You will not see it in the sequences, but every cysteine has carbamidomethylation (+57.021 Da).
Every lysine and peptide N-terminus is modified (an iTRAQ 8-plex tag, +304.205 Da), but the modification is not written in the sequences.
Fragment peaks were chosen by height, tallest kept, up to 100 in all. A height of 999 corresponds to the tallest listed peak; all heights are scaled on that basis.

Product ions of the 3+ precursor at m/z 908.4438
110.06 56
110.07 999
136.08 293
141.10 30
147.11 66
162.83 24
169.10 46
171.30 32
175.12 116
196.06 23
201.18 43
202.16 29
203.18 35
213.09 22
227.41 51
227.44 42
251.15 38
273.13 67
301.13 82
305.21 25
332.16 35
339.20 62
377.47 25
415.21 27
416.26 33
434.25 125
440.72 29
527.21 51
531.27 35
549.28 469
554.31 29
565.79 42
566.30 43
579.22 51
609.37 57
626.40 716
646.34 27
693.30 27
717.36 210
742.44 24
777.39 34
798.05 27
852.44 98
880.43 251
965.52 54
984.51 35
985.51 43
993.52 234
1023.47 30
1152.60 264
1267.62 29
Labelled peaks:
175.12  y1
416.26  y4
626.40  y6
984.51  y10
1152.60  y12
1267.62  y13
434.25  b1
549.28  b2
646.34  b3
717.36  b4
880.43  b5
993.52  b6
565.79  b7++
609.37  y6-NH3
531.27  b2-H2O
852.44  a5
965.52  a6
141.10  int(PA-CO)
169.10  int(PA)
251.15  int(LH)
273.13  int(HY-CO)
301.13  int(HY)
332.16  int(PAY)
339.20  int(PLGA)
527.21  int(PAGGED)
579.22  int(HYYD)
110.07  imm. H
136.08  imm. Y
305.21  intact tag
566.30  b7++ 13C
985.51  y10 13C
Top hit: EDPAYLHYYDPAGGEDPLGAIR
Match confidence: 99%
Close rivals: none in contention
Mods: only the fixed ones
Elemental formula: C116[13C]7H179N30[15N]O39
Calculated mass: 2722.3182 Da
Matched intensity: 87%
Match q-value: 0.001

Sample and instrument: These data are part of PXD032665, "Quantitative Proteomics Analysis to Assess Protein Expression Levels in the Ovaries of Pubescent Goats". The sample analysed here came from Capra hircus. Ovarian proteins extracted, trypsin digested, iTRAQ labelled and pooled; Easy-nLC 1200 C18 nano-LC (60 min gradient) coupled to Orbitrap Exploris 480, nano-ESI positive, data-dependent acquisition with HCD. Conditions of this sample: strain: Anhui white goat; material: ovary; itraq mix: prepubertal and pubertal ovaries. Digestion enzyme: trypsin.